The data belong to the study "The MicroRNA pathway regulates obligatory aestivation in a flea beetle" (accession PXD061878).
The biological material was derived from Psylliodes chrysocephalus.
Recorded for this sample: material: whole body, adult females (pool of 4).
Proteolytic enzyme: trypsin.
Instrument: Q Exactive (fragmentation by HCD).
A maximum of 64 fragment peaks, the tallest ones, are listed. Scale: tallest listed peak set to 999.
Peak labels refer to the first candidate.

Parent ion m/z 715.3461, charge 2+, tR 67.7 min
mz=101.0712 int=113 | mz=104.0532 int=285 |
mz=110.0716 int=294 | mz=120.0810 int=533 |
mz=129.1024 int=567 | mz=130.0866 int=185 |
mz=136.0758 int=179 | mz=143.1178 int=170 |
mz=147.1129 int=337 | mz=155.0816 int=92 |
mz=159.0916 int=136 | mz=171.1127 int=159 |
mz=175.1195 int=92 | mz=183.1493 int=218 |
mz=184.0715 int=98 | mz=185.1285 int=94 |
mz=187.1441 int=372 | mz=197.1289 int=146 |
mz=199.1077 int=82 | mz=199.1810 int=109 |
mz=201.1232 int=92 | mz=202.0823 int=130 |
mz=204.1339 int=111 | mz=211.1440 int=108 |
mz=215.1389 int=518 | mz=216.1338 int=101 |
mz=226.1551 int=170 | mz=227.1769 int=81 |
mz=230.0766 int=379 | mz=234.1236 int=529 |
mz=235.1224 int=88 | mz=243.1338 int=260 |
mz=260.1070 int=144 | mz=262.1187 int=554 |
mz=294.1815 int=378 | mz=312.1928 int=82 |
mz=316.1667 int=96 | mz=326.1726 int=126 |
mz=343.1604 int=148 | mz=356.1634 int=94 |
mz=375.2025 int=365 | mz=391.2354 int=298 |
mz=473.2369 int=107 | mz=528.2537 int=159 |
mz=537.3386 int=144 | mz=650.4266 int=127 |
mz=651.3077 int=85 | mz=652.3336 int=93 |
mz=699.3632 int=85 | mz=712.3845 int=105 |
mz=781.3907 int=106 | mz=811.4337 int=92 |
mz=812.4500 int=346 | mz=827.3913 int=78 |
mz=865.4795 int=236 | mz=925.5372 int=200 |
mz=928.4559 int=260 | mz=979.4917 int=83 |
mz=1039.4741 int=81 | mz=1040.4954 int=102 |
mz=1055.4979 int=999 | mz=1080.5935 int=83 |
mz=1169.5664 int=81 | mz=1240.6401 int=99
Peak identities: 147.11 y1 +K; 294.18 y2 +F; 391.24 y3 +P; 781.39 y6 +ENF; 928.46 y7 +F; 243.13 b2 +EL; 129.10 y1-H2O; 130.09 y1-NH3; 356.16 b3-H2O; 215.14 a2; 101.07 imm Q; 104.05 imm M; 120.08 imm F
Rank 1: ELMQFENFPFK
Reliability: 99%
Mods: none
Calculated mass: 1428.6748 Da
Explained intensity: 31%
Protein match: Flavin-containing monooxygenase (PSYICH_LOCUS11734, A0A9P0D5I2)
Neutral mass: 1428.678 Da